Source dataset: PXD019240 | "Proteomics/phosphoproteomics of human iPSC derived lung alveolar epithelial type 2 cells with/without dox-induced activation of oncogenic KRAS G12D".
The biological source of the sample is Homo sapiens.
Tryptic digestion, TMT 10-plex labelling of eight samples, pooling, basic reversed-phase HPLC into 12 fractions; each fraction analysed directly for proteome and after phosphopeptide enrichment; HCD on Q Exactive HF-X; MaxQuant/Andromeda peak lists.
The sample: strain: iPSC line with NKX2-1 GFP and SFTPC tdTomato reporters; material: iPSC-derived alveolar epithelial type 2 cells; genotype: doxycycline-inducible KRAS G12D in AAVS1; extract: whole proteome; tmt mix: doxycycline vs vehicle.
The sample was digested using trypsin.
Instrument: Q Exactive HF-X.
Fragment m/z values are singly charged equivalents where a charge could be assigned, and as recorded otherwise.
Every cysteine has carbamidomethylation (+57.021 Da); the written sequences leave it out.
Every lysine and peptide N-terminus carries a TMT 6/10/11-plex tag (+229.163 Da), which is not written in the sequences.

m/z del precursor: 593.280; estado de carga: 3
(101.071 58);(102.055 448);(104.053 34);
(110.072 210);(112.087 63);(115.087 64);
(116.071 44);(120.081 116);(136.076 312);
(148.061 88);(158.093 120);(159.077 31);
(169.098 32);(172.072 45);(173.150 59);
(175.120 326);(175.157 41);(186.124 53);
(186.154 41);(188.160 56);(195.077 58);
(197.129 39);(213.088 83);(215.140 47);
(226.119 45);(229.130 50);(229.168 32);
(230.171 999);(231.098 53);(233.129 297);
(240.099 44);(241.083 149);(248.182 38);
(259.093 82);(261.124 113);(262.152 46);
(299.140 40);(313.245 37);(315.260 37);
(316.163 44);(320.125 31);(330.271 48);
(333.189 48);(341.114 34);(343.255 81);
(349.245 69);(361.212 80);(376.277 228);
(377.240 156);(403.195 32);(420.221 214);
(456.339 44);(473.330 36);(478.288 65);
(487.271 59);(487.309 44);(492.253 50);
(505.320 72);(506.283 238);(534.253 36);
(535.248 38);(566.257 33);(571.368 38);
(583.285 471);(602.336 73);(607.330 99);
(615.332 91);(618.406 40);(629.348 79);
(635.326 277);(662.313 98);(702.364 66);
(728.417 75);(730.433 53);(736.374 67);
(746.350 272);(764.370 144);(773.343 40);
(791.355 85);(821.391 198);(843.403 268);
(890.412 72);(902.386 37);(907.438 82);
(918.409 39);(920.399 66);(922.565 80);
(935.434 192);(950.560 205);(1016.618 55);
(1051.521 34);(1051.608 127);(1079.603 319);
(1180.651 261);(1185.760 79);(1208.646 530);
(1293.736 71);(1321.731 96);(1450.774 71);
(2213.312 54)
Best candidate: FEEEGNPYYSSAR
Estimated confidence: 0.99
Formula: C76[13C]4H113N18[15N]O27 | Theoretical neutral mass: 1776.8158 Da
Ions assigned: 102.055 [immonium E], 112.087 [immonium R-NH3], 120.081 [immonium F], 136.076 [immonium Y], 158.093 [y1-NH3], 175.120 [y1], 229.130 [y2-NH3], 230.171 [tag ion], 316.163 [y3-NH3], 333.189 [y3], 349.245 [a1], 377.240 [b1], 403.195 [y4-NH3], 420.221 [y4], 478.288 [a2], 506.283 [b2], 566.257 [y5-NH3], 583.285 [y5], 607.330 [a3], 635.326 [b3], 736.374 [a4], 746.350 [y6], 764.370 [b4], 821.391 [b5], 843.403 [y7], 907.438 [a6], 918.409 [b6-NH3], 935.434 [b6]